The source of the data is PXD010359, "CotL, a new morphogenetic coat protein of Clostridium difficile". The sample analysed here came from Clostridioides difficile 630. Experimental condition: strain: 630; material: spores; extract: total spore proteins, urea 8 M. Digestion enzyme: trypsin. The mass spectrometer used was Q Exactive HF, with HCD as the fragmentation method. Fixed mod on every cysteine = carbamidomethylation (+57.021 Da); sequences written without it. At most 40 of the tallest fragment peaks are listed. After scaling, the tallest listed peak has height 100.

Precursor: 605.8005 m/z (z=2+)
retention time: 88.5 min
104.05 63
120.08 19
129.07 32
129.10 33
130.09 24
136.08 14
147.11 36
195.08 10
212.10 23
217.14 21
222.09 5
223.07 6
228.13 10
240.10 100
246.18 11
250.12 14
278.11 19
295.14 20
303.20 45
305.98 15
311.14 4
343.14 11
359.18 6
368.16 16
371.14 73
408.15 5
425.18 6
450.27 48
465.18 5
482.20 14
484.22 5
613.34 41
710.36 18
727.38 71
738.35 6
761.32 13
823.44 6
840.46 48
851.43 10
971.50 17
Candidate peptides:
1) [Gln->pyro-Glu]-QQMLNYFGVK (99%)
Mass error: +1.0 ppm; Matched intensity: 87%; Cleavages seen: 8 of 9; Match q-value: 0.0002; Taxon: Clostridioides difficile; Neutral mass: 1209.586 Da; Residues the ladder does not order: Q1-Q2
Fragment assignments:
m/z 104.05: Imm-M
m/z 120.08: Imm-F
m/z 129.10: y1-H2O
m/z 130.09: y1-NH3
m/z 136.08: Imm-Y
m/z 147.11: y1
m/z 212.10: a2
m/z 222.09: b2-H2O
m/z 223.07: b2-NH3
m/z 228.13: int. LN
m/z 240.10: b2
m/z 246.18: y2
m/z 250.12: int. NY-CO
m/z 278.11: int. NY
m/z 303.20: y3
m/z 311.14: int. YF
m/z 343.14: a3
m/z 359.18: int. MLN
m/z 368.16: int. YFG
m/z 371.14: b3
m/z 425.18: int. NYF
m/z 450.27: y4
m/z 482.20: int. NYFG
m/z 484.22: b4
m/z 613.34: y5
m/z 710.36: y6-NH3
m/z 727.38: y6
m/z 761.32: b6
m/z 823.44: y7-NH3
m/z 840.46: y7
m/z 971.50: y8